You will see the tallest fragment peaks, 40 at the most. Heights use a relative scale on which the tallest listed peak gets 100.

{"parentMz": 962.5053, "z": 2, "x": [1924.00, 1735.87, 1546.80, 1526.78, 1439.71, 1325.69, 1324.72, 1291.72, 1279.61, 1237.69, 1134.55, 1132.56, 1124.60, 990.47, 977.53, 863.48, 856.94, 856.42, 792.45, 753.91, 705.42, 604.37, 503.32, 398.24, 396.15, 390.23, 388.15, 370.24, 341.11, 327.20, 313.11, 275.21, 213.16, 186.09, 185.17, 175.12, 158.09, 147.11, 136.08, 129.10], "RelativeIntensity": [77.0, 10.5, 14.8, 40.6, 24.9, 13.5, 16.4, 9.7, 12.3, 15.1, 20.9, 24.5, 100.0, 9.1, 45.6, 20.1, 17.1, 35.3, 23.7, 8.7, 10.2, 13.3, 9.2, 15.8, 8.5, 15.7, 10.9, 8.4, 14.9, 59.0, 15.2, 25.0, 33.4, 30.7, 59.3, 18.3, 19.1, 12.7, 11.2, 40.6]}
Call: LVNASDSIFNASTTLDKK (99%)
Modifications: none
Chemical formula: C83H138N22O30
Calculated monoisotopic mass: 1922.9949 Da
Explained intensity: 78%
Cleavages seen: 15 of 17
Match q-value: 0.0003
Source protein: t-SNARE coiled-coil homology domain-containing protein (Tb08.29O4.570, Q57VM3)
Precursor neutral mass: 1922.996 Da
Residues whose order the peaks leave open: L1-V2, S5-D6
Peak annotations: 1124.60 is y10 | 1924.00 is precursor | 185.17 is a2 | 327.20 is b3 | 977.53 is y9 | 129.10 is y1-H2O | 1526.78 is y14 | 856.42 is y16++ | 213.16 is b2 | 186.09 is internal-NA | 275.21 is y2 | 1132.56 is b11 | 792.45 is y7 | 863.48 is y8 | 158.09 is internal-NA-CO | 1324.72 is y12 | 398.24 is b4 | 390.23 is y3 | 1237.69 is y11 | 604.37 is y5 | 147.11 is y1 | 388.15 is internal-NASD | 705.42 is y6 | 503.32 is y4 | 370.24 is a4

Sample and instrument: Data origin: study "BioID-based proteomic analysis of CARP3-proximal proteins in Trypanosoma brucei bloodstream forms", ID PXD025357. The analysed material came from Trypanosoma brucei. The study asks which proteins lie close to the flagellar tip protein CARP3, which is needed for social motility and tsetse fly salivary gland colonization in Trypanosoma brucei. Sample details: material: cells; time: bloodstream form. Enzymatic digestion was performed using trypsin. Mass spectrometer: Q Exactive. These are deconvoluted peaks, so an ion of higher charge, the precursor included, can appear at its 1+ m/z.